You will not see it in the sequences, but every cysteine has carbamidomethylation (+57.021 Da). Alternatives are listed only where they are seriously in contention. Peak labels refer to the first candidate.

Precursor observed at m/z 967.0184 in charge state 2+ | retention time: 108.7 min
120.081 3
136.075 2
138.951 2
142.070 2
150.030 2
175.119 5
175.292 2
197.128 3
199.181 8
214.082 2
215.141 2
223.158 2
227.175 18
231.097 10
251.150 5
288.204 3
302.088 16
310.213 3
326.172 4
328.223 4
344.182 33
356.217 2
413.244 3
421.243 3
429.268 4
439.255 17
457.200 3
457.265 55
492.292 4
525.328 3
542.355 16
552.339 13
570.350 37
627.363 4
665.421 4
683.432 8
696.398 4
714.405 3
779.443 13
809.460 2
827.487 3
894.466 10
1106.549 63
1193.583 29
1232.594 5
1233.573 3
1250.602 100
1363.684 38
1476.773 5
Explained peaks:
1250.602  y12
1106.549  y10
457.265  b4
1363.684  y13
570.350  b5
344.182  internal ITE
1193.583  y11
227.175  b2
439.255  b4-H2O
542.355  a5
552.339  b5-H2O
779.443  y7
231.097  internal TE
894.466  y8
683.432  b6
199.181  a2
175.119  y1
1476.773  y14
1232.594  y12-H2O
492.292  y4
429.268  a4
326.172  internal ITE-H2O
328.223  b3
665.421  b6-H2O
310.213  b3-H2O
288.204  y2
1233.573  y12-NH3
827.487  b8
197.128  internal IT-H2O
120.081  F immonium
215.141  internal IT
356.217  internal ELI
Best candidate: LITELIGSPDDSSLGFLR
Match probability: 99%
Also possible: n/a
Mods: none
Calculated mass: 1932.0204 Da
Mass error: +1.0 ppm
Intensity explained: 89%
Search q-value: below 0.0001
Precursor neutral mass: 1932.022 Da
Order not shown by the fragments: P9-D10, S12-L14, G15-F16

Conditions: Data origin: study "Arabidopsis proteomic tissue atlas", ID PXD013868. Taxonomy: Arabidopsis thaliana. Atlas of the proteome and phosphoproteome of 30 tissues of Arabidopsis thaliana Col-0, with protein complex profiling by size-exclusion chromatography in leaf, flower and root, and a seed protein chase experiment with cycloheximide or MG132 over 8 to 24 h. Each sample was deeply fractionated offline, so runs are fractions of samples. Proteolysis: trypsin. MS2 spectra: HCD, acquired on Q Exactive HF.